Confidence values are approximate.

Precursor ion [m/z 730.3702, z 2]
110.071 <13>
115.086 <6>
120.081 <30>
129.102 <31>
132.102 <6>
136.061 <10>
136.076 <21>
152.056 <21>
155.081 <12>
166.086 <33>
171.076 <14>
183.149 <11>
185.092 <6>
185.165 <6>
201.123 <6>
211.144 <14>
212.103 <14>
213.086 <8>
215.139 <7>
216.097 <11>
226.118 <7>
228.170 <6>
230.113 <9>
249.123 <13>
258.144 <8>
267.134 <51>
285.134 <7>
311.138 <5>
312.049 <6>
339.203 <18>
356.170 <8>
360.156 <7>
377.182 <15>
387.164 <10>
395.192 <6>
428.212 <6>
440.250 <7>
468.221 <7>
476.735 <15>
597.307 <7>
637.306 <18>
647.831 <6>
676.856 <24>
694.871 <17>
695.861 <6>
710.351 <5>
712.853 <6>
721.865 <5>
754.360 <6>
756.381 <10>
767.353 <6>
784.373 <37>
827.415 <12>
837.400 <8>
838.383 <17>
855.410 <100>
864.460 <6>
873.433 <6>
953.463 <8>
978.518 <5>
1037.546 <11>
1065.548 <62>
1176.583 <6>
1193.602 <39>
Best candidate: TNNGIHFAPLQTF
Confidence: 99%
Modifications: none
Formula: C67H98N18O19
Calculated monoisotopic mass: 1458.7256 Da
Cleavages seen: 9 of 12
Measured neutral mass: 1458.726 Da
Labelled peaks: 110.071 H immonium; 120.081 F immonium; 166.086 y1; 183.149 int(PL-CO); 211.144 int(PL); 212.103 int(QT-H2O); 216.097 b2; 230.113 int(QT); 249.123 y2-H2O; 267.134 y2; 285.134 int(HF); 339.203 int(PLQ); 356.170 int(HFA); 377.182 y3-H2O; 387.164 b4; 395.192 y3; 428.212 b8²⁺; 440.250 int(PLQT); 468.221 b9-NH3²⁺; 476.735 b9²⁺; 597.307 b11²⁺; 637.306 b6; 647.831 b12²⁺; 756.381 a7; 767.353 b7-NH3; 784.373 b7; 827.415 a8; 837.400 b8-H2O; 838.383 b8-NH3; 855.410 b8; 1037.546 a10; 1065.548 b10; 1176.583 b11-NH3; 1193.602 b11

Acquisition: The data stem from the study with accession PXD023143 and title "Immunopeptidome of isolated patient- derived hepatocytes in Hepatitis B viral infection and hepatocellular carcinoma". The sample originates from Homo sapiens. Conditions of this sample: extract: HLA-I bound peptides (immunoprecipitation). No enzymatic digestion preceded the measurement of these peptides. Instrument used: Orbitrap Fusion Lumos. Fragmentation used: HCD.